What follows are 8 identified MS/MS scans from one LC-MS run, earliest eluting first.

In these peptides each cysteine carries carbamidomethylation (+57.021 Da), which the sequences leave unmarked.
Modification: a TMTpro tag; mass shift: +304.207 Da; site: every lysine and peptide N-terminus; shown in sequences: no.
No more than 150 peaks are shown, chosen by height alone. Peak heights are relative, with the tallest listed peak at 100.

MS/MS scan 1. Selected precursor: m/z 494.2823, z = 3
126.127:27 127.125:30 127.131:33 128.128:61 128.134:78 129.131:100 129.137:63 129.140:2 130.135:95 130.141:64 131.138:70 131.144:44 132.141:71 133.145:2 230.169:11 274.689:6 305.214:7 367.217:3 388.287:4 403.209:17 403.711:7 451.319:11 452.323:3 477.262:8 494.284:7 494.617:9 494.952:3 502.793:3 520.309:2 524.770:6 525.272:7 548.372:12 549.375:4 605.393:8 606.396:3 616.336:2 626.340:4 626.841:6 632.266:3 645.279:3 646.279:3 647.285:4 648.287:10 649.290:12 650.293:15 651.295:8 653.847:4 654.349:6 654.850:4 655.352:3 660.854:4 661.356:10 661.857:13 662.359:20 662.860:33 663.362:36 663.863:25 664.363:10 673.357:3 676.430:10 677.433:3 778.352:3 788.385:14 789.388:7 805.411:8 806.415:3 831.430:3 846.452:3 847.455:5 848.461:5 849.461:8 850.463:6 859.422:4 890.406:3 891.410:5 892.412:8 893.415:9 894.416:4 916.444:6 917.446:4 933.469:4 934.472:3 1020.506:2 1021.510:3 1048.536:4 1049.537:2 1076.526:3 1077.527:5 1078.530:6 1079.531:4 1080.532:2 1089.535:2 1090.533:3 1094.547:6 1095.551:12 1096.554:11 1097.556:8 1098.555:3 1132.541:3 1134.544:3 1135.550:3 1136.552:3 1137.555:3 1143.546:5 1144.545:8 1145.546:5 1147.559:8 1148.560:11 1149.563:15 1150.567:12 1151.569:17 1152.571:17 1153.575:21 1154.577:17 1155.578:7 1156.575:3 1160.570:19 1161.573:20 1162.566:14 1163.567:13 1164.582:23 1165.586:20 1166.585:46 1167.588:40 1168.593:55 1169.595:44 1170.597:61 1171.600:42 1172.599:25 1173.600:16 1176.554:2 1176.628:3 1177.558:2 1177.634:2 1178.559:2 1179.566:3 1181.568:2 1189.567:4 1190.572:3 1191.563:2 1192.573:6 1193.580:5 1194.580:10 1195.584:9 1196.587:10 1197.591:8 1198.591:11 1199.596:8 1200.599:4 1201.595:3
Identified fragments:
y1 451.319
y2 548.372
y2²⁺ 274.689
y3 605.393
y4 676.430
y7²⁺ 502.793
b2 477.262
b5 805.411
b5²⁺ 403.209
b7 933.469
b3-NH3 616.336
b4-NH3 673.357
b5-NH3 788.385
b6-NH3 859.422
b7-NH3 916.444
p³⁺ 494.284
cleaved tag 305.214
tag reporter 126.127
tag reporter 127.125
tag reporter 127.131
tag reporter 128.128
tag reporter 128.134
tag reporter 129.131
tag reporter 129.137
tag reporter 129.140
tag reporter 130.135
tag reporter 130.141
tag reporter 131.138
tag reporter 131.144
tag reporter 132.141
tag reporter 133.145
b5²⁺ isotope 403.711
y1 isotope 452.323
p³⁺ isotope 494.617
p³⁺ 2nd isotope 494.952
y2 isotope 549.375
y3 isotope 606.396
y4 isotope 677.433
b5-NH3 isotope 789.388
b5 isotope 806.415
b7-NH3 isotope 917.446
b7 isotope 934.472
First choice: GDRGDAGPK
Conf.: fairly high, 90%
Other contenders: none close
Modifications: only the fixed ones
Formula: C50[13C]14H107N15[15N]4O20
Monoisotopic mass: 1479.8291 Da
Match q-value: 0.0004
Observed mass: 1479.825 Da

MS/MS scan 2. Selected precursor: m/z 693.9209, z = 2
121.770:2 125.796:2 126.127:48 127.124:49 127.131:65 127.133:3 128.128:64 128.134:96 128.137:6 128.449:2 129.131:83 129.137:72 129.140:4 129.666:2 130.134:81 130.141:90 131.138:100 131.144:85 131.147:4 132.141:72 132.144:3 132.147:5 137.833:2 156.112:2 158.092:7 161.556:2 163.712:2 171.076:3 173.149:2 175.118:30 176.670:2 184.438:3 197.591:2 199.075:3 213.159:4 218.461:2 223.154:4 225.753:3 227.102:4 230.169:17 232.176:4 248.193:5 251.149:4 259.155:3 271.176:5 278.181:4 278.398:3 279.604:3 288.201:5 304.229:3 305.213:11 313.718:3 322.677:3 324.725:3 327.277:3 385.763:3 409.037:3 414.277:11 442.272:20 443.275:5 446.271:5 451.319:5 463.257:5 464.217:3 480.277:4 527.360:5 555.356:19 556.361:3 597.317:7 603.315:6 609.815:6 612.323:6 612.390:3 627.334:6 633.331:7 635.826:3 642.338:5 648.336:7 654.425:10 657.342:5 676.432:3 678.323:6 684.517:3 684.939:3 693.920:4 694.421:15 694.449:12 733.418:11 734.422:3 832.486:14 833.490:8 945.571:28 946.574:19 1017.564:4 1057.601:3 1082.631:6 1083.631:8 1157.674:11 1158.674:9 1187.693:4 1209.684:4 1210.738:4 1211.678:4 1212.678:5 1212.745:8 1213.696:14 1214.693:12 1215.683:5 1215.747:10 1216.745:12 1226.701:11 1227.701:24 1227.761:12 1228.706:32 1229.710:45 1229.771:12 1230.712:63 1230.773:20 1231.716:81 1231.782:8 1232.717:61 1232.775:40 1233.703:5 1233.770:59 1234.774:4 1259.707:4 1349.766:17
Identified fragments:
y1 175.118
y2 288.201
y4 446.271
y7 733.418
y8 832.486
y9 945.571
b1 442.272
b2 555.356
b3 654.425
y1-NH3 158.092
y2-NH3 271.176
a1 414.277
a2 527.360
p²⁺ 693.920
cleaved tag 305.213
tag reporter 126.127
tag reporter 127.124
tag reporter 127.131
tag reporter 127.133
tag reporter 128.128
tag reporter 128.134
tag reporter 128.137
tag reporter 129.131
tag reporter 129.137
tag reporter 129.140
tag reporter 130.134
tag reporter 130.141
tag reporter 131.138
tag reporter 131.144
tag reporter 131.147
tag reporter 132.141
tag reporter 132.144
tag reporter 132.147
b1 isotope 443.275
b2 isotope 556.361
y7 isotope 734.422
y8 isotope 833.490
y9 isotope 946.574
First choice: HLVLSSGTLR
Conf.: high, 99%
Other contenders: none close
Modifications: only the fixed ones
Formula: C55[13C]7H108N16[15N]2O17
Monoisotopic mass: 1385.8315 Da
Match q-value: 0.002
Observed mass: 1385.827 Da

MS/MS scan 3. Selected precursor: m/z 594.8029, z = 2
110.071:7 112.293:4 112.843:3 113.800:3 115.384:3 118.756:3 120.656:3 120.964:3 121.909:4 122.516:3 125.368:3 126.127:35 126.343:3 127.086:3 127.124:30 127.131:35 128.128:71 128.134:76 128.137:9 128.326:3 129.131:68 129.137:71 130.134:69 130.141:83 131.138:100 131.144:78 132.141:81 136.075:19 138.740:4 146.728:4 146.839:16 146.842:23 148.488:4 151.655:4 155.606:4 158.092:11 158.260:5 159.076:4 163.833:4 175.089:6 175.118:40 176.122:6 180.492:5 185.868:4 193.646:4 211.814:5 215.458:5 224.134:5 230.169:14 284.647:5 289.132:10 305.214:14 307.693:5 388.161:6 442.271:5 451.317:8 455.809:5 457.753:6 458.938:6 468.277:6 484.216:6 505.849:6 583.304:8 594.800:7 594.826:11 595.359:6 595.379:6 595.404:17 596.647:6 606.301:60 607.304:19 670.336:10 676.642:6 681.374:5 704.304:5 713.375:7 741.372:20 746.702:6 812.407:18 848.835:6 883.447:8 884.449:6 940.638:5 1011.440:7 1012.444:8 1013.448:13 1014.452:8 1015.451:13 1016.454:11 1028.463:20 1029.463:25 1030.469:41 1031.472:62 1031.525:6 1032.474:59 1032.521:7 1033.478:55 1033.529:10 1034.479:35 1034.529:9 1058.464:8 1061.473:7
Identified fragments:
y1 175.118
y6 606.301
b1 468.277
b2 583.304
b3 670.336
b4 741.372
b5 812.407
b6 883.447
y1-NH3 158.092
y2-NH3 289.132
y7-NH3 704.304
a4 713.375
p²⁺ 594.800
Y immonium 136.075
cleaved tag 305.214
tag reporter 126.127
tag reporter 127.124
tag reporter 127.131
tag reporter 128.128
tag reporter 128.134
tag reporter 128.137
tag reporter 129.131
tag reporter 129.137
tag reporter 130.134
tag reporter 130.141
tag reporter 131.138
tag reporter 131.144
tag reporter 132.141
y1 isotope 176.122
y6 isotope 607.304
b6 isotope 884.449
First choice: YDSAAAMR
Conf.: high, 99%
Other contenders: none close
Modifications: only the fixed ones
Formula: C44[13C]7H82N12[15N]2O16S
Monoisotopic mass: 1187.5929 Da
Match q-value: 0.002
Observed mass: 1187.591 Da

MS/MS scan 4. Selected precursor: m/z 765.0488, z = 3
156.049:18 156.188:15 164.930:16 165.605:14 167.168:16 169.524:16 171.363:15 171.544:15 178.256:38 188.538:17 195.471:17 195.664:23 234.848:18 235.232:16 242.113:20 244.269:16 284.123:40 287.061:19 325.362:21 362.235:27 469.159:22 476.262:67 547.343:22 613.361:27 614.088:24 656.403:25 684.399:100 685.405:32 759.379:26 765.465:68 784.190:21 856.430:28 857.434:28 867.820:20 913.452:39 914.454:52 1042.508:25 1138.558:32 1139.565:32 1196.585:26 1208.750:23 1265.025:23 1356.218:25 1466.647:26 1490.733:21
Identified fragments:
y4 476.262
y7 759.379
y8 856.430
y9 913.452
y11 1138.558
b1 362.235
b4 613.361
b5 684.399
a5 656.403
int(PGE) 284.123
b5 isotope 685.405
y8 isotope 857.434
y11 isotope 1139.565
First choice: GPPGAPGEMGPQGPPGEPGFR
Conf.: fairly high, 90%
Other contenders: none close
Modifications: only the fixed ones
Formula: C95[13C]7H154N26[15N]2O30S
Monoisotopic mass: 2292.1282 Da
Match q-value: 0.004
Observed mass: 2292.125 Da

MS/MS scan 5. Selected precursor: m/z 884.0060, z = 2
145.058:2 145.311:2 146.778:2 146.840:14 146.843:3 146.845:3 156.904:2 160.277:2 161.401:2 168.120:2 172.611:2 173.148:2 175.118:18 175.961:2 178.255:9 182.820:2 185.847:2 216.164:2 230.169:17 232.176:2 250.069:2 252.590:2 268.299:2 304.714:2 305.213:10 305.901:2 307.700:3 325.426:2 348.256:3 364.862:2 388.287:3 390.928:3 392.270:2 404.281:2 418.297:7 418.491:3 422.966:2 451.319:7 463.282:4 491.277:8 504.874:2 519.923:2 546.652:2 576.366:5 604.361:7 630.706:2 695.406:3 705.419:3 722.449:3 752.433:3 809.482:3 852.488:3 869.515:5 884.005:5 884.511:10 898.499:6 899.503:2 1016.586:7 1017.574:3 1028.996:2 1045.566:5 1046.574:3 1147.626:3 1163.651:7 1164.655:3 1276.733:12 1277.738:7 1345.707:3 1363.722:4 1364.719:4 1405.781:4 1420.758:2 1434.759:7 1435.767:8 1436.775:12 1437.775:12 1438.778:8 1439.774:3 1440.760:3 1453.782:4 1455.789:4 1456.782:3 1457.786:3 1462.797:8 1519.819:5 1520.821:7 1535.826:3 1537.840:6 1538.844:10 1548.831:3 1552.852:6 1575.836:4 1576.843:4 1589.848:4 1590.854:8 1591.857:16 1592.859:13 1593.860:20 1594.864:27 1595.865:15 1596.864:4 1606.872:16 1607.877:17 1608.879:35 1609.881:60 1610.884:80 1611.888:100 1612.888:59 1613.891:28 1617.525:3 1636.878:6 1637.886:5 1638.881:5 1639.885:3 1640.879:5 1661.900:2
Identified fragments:
y1 175.118
y3 722.449
y4 869.515
y5 1016.586
y6 1163.651
y7 1276.733
y8 1405.781
b2 491.277
b3 604.361
b5 898.499
b6 1045.566
y3-NH3 705.419
y4-NH3 852.488
a2 463.282
a3 576.366
a6 1017.574
p²⁺ 884.005
cleaved tag 305.213
p²⁺ isotope 884.511
b5 isotope 899.503
b6 isotope 1046.574
y6 isotope 1164.655
y7 isotope 1277.738
First choice: GEIFFFKDR
Conf.: fairly high, 90%
Other contenders: none close
Modifications: only the fixed ones
Formula: C72[13C]14H129N15[15N]4O20
Monoisotopic mass: 1766.0012 Da
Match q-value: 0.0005
Observed mass: 1765.997 Da

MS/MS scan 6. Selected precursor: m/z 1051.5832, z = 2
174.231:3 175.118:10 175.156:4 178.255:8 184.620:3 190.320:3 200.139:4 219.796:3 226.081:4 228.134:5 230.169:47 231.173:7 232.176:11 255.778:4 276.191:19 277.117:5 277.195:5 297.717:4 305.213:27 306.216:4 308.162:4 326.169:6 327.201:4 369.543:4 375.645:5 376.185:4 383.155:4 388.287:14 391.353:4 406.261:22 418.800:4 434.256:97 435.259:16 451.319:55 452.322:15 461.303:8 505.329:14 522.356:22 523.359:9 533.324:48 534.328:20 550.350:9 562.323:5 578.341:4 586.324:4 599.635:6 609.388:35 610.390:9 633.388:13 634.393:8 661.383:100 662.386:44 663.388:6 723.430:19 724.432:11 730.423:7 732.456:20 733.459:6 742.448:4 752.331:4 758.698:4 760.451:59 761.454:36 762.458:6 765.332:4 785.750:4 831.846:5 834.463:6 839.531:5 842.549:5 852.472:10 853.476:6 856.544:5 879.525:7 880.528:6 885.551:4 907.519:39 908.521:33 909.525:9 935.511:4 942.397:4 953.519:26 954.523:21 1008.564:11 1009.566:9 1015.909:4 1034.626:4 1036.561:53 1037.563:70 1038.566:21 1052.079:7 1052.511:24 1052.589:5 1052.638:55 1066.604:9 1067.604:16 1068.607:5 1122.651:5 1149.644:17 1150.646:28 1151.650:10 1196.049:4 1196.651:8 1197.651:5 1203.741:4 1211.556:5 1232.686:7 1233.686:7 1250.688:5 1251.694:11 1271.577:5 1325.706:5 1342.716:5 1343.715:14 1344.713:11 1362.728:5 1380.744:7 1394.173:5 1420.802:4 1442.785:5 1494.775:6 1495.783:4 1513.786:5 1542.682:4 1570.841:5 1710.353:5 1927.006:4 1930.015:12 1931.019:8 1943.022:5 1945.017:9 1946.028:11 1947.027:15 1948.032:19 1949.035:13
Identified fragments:
y1 451.319
y2 522.356
y3 609.388
y4 723.430
y5 852.472
y6 953.519
y7 1066.604
y9 1342.716
b1 434.256
b2 533.324
b3 661.383
b4 760.451
b5 907.519
b6 1036.561
b7 1149.644
b8 1250.688
y5-H2O 834.463
y6-H2O 935.511
b8-H2O 1232.686
a1 406.261
a2 505.329
a3 633.388
a4 732.456
a5 879.525
a6 1008.564
int(VQ-CO) 200.139
int(VQ) 228.134
int(FE) 277.117
int(VQV) 327.201
int(VFE) 376.185
cleaved tag 305.213
cleaved tag isotope 306.216
b1 isotope 435.259
y1 isotope 452.322
y2 isotope 523.359
b2 isotope 534.328
y3 isotope 610.390
a3 isotope 634.393
b3 isotope 662.386
b3 2nd isotope 663.388
y4 isotope 724.432
a4 isotope 733.459
b4 isotope 761.454
b4 2nd isotope 762.458
y5 isotope 853.476
a5 isotope 880.528
b5 isotope 908.521
b5 2nd isotope 909.525
y6 isotope 954.523
a6 isotope 1009.566
b8-H2O isotope 1233.686
First choice: EVQVFEITENSAK
Conf.: high, 99%
Other contenders: none close
Modifications: only the fixed ones
Formula: C81[13C]14H154N18[15N]4O30
Monoisotopic mass: 2101.1552 Da
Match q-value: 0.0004
Observed mass: 2101.152 Da

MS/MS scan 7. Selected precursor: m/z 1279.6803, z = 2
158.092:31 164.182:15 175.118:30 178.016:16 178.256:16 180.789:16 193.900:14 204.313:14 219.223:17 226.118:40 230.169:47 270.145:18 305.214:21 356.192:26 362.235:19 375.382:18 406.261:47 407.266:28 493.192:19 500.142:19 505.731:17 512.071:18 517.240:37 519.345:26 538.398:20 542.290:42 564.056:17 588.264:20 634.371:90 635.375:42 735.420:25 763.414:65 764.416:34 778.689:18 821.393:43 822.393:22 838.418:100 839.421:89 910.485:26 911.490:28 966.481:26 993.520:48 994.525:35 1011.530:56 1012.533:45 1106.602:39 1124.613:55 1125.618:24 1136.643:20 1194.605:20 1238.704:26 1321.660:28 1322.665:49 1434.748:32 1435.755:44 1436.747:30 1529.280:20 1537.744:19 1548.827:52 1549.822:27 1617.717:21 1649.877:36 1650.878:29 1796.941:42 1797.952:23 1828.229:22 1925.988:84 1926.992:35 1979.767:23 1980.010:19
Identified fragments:
y1 175.118
y6 838.418
y7 966.481
y10 1321.660
y11 1434.748
b1 406.261
b2 519.345
b3 634.371
b4 763.414
b5 910.485
b6 1011.530
b7 1124.613
y1-NH3 158.092
y6-NH3 821.393
b6-H2O 993.520
b7-H2O 1106.602
a4 735.420
int(QP) 226.118
int(IQN) 356.192
int(DEFT) 493.192
int(QPQY) 517.240
cleaved tag 305.214
b3 isotope 635.375
b4 isotope 764.416
y6-NH3 isotope 822.393
y6 isotope 839.421
b5 isotope 911.490
b6-H2O isotope 994.525
b6 isotope 1012.533
b7 isotope 1125.618
y11 isotope 1435.755
y11 2nd isotope 1436.747
First choice: TLDEFTIIQNLQPQYQFR
Conf.: high, 99%
Other contenders: none close
Modifications: only the fixed ones
Formula: C111[13C]7H181N27[15N]2O34
Monoisotopic mass: 2557.3501 Da
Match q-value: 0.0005
Observed mass: 2557.346 Da

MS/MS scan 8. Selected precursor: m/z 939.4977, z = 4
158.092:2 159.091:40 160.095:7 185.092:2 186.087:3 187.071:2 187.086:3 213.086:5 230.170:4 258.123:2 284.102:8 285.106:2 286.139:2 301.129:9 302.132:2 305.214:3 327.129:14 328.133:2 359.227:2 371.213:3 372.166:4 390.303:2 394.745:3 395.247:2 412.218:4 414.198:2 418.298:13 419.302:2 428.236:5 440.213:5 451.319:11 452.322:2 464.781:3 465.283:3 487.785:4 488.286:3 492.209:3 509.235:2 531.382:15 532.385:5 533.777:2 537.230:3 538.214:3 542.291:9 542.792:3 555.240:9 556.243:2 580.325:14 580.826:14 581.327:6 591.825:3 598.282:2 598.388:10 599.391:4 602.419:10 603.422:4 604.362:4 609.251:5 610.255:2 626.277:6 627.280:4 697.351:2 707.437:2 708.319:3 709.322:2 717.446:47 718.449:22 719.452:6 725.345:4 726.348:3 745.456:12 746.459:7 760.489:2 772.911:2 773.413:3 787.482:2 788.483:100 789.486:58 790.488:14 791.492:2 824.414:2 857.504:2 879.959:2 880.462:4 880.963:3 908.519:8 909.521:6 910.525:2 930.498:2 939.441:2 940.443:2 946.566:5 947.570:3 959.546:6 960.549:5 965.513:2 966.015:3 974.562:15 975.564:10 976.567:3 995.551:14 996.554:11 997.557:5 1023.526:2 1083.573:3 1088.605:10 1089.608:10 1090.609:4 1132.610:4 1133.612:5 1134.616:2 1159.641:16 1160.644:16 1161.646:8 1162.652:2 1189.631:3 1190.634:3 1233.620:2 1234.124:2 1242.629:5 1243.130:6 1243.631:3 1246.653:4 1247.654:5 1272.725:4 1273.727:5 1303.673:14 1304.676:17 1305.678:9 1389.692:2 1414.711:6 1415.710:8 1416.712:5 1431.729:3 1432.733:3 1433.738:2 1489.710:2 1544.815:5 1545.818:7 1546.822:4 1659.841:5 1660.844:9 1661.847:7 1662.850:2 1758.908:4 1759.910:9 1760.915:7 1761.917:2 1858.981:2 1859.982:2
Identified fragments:
y1 451.319
y2 598.388
y3 745.456
y4 908.519
y5 995.551
y6 1132.610
y7 1189.631
y8 1246.653
y9 1303.673
y10 1431.729
y11 1544.815
y11²⁺ 772.911
y12 1659.841
y13 1758.908
y13²⁺ 879.959
b1 418.298
b2 531.382
b3 602.419
b4 717.446
b5 788.483
b6 974.562
b7 1088.605
b8 1159.641
b9 1272.725
y10-NH3 1414.711
y20-NH3²⁺ 1233.620
b25-NH3²⁺ 1415.710
a1 390.303
a5 760.489
a6 946.566
int(NA-CO) 158.092
int(PD-CO) 185.092
int(NA) 186.087
int(AD) 187.071
int(PD) 213.086
int(AW) 258.123
int(DAV) 286.139
int(WN) 301.129
int(PDN) 327.129
int(AWN) 372.166
int(NLDA) 414.198
int(IPDN) 440.213
int(PDNLD) 555.240
int(PDNLDA) 626.277
W immonium 159.091
cleaved tag 305.214
W immonium isotope 160.095
int(WN) isotope 302.132
int(PDN) isotope 328.133
b1 isotope 419.302
y1 isotope 452.322
b2 isotope 532.385
int(PDNLD) isotope 556.243
y2 isotope 599.391
b3 isotope 603.422
int(PDNLDA) isotope 627.280
b4 isotope 718.449
b4 2nd isotope 719.452
y3 isotope 746.459
y11²⁺ isotope 773.413
b5 isotope 789.486
b5 2nd isotope 790.488
b5 3rd isotope 791.492
y4 isotope 909.521
y4 2nd isotope 910.525
a6 isotope 947.570
b6 isotope 975.564
b6 2nd isotope 976.567
y5 isotope 996.554
y5 2nd isotope 997.557
b7 isotope 1089.608
b7 2nd isotope 1090.609
y6 isotope 1133.612
y6 2nd isotope 1134.616
b8 isotope 1160.644
b8 2nd isotope 1161.646
b8 3rd isotope 1162.652
y7 isotope 1190.634
y20-NH3²⁺ isotope 1234.124
y8 isotope 1247.654
b9 isotope 1273.727
y9 isotope 1304.676
y9 2nd isotope 1305.678
y10 isotope 1432.733
y10 2nd isotope 1433.738
y11 isotope 1545.818
y11 2nd isotope 1546.822
y12 isotope 1660.844
y12 2nd isotope 1661.847
y12 3rd isotope 1662.850
First choice: LIADAWNAIPDNLDAVVDLQGGGHSYFFK
Conf.: high, 99%
Other contenders: none close
Modifications: only the fixed ones
Formula: C161[13C]14H262N38[15N]4O49
Monoisotopic mass: 3753.9652 Da
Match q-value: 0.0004
Observed mass: 3753.962 Da

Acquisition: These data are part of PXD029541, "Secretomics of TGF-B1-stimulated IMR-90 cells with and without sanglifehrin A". Sampled organism(s): Homo sapiens. Recorded for this sample: strain: IMR-90; material: lung fibroblast culture supernatant (secretome); method: TMT multiplexed, Orbitrap Fusion Lumos; extract: tryptic peptides. The protein sample was treated with trypsin for digestion.